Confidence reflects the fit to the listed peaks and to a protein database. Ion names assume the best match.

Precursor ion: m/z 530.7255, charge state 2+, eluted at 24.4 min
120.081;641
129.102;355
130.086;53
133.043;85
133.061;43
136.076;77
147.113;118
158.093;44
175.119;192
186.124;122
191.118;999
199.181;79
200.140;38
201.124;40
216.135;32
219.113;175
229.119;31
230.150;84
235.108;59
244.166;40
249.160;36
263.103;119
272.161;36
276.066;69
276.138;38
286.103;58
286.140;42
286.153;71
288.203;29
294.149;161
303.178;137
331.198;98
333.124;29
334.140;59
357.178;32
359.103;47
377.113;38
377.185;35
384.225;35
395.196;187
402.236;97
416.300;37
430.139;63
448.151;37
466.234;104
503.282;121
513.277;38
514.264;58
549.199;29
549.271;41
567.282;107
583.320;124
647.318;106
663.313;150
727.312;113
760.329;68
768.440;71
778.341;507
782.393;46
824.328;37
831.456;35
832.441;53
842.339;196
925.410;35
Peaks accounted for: {"y1": 147.113, "y2": 294.149, "y3": 395.196, "y4": 466.234, "y5": 567.282, "y6": 727.312, "y7": 842.339, "b2": 219.113, "b3": 334.140, "y1-H2O": 129.102, "y1-NH3": 130.086, "y2-CH4SO": 230.150, "y2-H2O": 276.138, "y3-CH4SO": 331.198, "y3-H2O": 377.185, "y4-CH4SO": 402.236, "y5-CH4SO": 503.282, "y5-H2O": 549.271, "y6-CH4SO": 663.313, "y7-CH4SO": 778.341, "y7-H2O": 824.328, "y8-CH4SO": 925.410, "a2": 191.118, "int FD-CO": 235.108, "int FD": 263.103, "int DC(+57.02)": 276.066, "int C(+57.02)TA": 333.124, "int DC(+57.02)T-H2O": 359.103, "int DC(+57.02)T": 377.113, "int DC(+57.02)TA": 448.151, "F immonium": 120.081, "C(cam) immonium": 133.043}
Candidates, best first:
1. AFDC(+57.02)TATM(+15.99)K (prob. 0.99)
Molecular formula: C43H69N11O16S2 | Explained intensity: 72% | Taxon: Homo sapiens | Neutral mass: 1059.436 Da

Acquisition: Material from Homo sapiens was analysed. Experimental condition: clinical group: histologically normal; time: fetal; material: liver; extract: basic reversed-phase peptide fractionation; method: basic reversed-phase fractionation, LTQ Orbitrap Elite; fraction: 21. Frag. method: HCD.